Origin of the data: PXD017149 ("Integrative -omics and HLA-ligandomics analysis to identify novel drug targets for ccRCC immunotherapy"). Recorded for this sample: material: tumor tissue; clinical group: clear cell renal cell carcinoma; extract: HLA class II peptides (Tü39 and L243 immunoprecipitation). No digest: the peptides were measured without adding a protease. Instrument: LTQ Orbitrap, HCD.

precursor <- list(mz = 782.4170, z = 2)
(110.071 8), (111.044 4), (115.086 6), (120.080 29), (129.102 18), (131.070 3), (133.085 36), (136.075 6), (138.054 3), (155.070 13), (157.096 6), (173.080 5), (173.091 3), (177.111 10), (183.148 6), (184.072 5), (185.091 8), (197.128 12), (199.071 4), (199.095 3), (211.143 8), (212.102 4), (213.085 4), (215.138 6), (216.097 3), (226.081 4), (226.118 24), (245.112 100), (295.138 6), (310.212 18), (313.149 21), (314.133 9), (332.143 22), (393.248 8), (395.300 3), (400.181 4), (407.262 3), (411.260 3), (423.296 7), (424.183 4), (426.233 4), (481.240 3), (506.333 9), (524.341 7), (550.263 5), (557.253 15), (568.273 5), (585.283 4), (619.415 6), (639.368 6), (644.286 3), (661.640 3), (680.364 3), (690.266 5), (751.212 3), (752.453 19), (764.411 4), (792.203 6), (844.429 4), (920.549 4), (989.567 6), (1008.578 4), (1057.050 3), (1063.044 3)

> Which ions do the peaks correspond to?
SP-CO internal: 157.096
a(2)+: 183.148
SP internal: 185.091
PV internal: 197.128
b(2)+: 211.143
DP internal: 213.085
IT internal: 215.138
QS internal: 216.097
PQ internal: 226.118
y(2)+: 245.112
SPQ-H2O internal: 295.138
b(3)+: 310.212
SPQ internal: 313.149
y(3)-H2O+: 314.133
y(3)+: 332.143
a(4)+: 395.300
SPQS internal: 400.181
PVIT internal: 411.260
b(4)+: 423.296
PASPQ internal: 481.240
b(5)-H2O+: 506.333
b(5)+: 524.341
y(5)+: 557.253
PASPQS internal: 568.273
b(6)-H2O+: 619.415
PVITID internal: 639.368
y(6)+: 644.286
b(7)+: 752.453
b(9)+: 920.549
b(10)-H2O+: 989.567

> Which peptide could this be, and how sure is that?
* LPVITIDPASPQSPE: 0.99

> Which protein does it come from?
Sodium/hydrogen exchanger 1 (SLC9A1, P19634), residues 714 to 728.

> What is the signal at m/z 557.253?
The signal at m/z 557.253 is annotated y(5)+: the last 5 residues (PQSPE), charge 1+.

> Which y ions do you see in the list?
y2, y3, y5 and y6.

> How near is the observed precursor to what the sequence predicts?
The error is +0.2 ppm, given a calculated m/z of 782.4169.